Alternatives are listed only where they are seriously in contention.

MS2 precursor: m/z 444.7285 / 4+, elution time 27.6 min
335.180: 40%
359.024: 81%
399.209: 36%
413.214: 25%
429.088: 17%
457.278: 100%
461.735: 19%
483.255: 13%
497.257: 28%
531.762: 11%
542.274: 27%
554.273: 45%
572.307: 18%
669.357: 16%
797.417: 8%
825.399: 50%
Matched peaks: y6++ (335.180) | y4 (457.278) | b7++ (461.735) | b8++ (497.257) | b4 (542.274) | b9++ (554.273) | y5 (572.307) | y6 (669.357) | a6 (797.417) | b6 (825.399)
Likeliest peptide: KFEHPWPANPDPNVK
Probability correct: 99%
Runners-up: none in contention
Modified residues: none
Molecular formula: C83H118N22O22
Calculated monoisotopic mass: 1774.8791 Da
Explained intensity: 66%
Backbone bonds with an ion: 7 of 14
Order taken from the database: K1-H4, P5-W6, P12-K15

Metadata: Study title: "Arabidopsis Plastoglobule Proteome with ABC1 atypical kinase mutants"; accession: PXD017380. Organism: Arabidopsis thaliana. Sample conditions: strain: Col-0; time: 2.5 weeks growth; medium: soil, 16 hour photoperiod. Enzyme used for proteolysis: trypsin. Measurements were performed with Q Exactive as the instrument.